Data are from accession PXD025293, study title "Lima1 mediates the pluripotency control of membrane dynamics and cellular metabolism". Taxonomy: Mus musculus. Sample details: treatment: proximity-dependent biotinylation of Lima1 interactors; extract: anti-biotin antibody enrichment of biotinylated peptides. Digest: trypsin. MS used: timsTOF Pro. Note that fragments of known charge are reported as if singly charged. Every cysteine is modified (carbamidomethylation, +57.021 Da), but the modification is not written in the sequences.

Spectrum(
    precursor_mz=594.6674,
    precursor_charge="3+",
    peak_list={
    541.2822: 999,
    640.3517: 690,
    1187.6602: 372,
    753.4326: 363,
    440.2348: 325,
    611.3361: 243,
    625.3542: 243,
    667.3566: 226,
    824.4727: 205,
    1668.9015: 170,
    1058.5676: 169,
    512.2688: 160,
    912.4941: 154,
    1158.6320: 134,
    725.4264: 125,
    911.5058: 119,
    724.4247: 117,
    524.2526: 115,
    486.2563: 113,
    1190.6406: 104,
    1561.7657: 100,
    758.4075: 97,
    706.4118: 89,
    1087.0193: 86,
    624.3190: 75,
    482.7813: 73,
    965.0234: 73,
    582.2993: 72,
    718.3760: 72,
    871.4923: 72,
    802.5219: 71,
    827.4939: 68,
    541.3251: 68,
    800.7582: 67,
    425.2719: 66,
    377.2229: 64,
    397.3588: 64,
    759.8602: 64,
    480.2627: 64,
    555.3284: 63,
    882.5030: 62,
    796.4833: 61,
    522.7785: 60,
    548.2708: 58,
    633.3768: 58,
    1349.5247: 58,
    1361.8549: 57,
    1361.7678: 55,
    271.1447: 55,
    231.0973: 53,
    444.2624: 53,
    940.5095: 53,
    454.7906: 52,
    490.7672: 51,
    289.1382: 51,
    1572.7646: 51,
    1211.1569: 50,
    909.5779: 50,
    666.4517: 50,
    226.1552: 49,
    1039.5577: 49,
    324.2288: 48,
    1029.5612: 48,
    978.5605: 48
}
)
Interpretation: LPITEAVFSALVTGHAR
Confidence: 99%
PTMs: none; Calculated mass: 1780.9836 Da; Error: -1.8 ppm; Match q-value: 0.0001; Source protein: Leucine-rich PPR motif-containing protein, mitochondrial (Lrpprc, Q6PB66); Location: 227-243; Organism: Mus musculus; Specificity: one end was not made by the enzyme; Order not fixed by the main ion series: P2-I3, E5-A6, G14-R17
Fragment matches:
* 231.0973 = internal-TE
* 271.1447 = y5^2+
* 324.2288 = b3
* 377.2229 = y7^2+
* 425.2719 = b4
* 440.2348 = y4
* 512.2688 = internal-PITEA
* 524.2526 = y5-NH3
* 541.2822 = y5
* 611.3361 = internal-PITEAV
* 625.3542 = b6
* 640.3517 = y6
* 706.4118 = b7-H2O
* 724.4247 = b7
* 753.4326 = y7
* 824.4727 = y8
* 871.4923 = b8
* 911.5058 = y9
* 940.5095 = b9-H2O
* 1029.5612 = b10
* 1058.5676 = y10
* 1668.9015 = y16